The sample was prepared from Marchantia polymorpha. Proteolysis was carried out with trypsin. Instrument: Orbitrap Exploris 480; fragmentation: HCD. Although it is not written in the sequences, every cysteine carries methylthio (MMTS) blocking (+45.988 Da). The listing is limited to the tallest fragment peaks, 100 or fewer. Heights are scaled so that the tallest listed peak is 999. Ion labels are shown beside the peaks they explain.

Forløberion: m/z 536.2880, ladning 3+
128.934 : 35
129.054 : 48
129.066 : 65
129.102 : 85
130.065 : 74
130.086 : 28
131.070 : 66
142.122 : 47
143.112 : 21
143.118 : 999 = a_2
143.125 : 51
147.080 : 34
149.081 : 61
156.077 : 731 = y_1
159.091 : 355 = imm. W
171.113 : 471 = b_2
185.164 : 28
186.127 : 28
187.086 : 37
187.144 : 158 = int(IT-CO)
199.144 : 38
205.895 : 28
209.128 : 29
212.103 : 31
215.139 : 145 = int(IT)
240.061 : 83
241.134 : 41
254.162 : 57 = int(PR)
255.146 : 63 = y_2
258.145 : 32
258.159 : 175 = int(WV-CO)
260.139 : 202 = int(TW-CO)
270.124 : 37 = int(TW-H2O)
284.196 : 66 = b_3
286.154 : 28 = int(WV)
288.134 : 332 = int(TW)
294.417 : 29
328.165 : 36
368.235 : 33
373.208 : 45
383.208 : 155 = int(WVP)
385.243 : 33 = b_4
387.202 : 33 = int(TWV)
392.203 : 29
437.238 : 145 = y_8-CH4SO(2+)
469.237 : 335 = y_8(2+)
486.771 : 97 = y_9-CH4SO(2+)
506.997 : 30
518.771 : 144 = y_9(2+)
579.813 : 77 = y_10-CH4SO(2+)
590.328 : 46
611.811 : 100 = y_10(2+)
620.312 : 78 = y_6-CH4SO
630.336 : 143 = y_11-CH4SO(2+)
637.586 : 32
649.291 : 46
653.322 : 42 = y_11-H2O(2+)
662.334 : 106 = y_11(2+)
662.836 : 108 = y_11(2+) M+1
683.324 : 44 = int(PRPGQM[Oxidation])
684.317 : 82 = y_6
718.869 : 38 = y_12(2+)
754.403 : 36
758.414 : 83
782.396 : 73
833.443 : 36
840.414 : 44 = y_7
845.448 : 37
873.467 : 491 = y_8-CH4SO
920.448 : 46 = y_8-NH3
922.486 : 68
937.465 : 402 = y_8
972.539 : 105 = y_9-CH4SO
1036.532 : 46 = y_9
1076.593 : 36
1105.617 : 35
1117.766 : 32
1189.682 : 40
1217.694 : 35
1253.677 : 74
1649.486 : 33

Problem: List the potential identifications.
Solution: AVITWVPRPGQM[Oxidation]VH (0.90) / AVITWVPRP[Oxidation]GQMVH (0.05)